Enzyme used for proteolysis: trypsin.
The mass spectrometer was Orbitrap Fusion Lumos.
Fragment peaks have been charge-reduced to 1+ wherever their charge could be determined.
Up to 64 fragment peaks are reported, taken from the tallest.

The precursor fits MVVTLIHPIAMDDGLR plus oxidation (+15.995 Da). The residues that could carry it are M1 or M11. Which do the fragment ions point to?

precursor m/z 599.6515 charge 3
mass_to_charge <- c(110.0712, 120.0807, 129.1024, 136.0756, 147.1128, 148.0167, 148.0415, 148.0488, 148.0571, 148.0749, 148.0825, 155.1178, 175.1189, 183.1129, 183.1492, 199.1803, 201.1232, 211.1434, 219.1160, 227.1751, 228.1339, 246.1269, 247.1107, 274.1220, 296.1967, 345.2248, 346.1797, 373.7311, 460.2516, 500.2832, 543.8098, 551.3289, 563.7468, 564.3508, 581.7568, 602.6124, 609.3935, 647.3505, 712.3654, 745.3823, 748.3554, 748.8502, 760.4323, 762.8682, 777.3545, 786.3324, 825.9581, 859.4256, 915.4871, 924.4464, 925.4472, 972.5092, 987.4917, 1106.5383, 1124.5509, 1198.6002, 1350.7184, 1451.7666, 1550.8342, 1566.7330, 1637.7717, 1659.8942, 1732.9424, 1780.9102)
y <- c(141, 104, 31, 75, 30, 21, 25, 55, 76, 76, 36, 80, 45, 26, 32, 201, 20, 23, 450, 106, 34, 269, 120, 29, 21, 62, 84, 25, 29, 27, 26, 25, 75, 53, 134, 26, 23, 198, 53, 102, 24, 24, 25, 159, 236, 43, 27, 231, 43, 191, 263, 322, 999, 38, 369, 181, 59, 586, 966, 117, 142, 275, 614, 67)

The fragment evidence, y9 at 987.4917, y13 at 1451.7666 and y14 at 1550.8342, agrees with M1 but not with M11. Site assignment: M1 (M[Oxidation]VVTLIHPIAMDDGLR).

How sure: confident
Fragment ions: {"imm(H)": 110.0712, "y1": 175.1189, "b2-CH4SO": 183.1129, "internal PI-CO": 183.1492, "internal LI-CO": 199.1803, "internal VT": 201.1232, "internal PI": 211.1434, "a2": 219.1160, "internal LI": 227.1751, "b2": 247.1107, "y3": 345.2248, "b3": 346.1797, "y4": 460.2516, "b6-CH4SO": 609.3935, "y7": 777.3545, "y9": 987.4917, "y10-H2O": 1106.5383, "y10": 1124.5509, "y12": 1350.7184, "y13": 1451.7666, "y14": 1550.8342}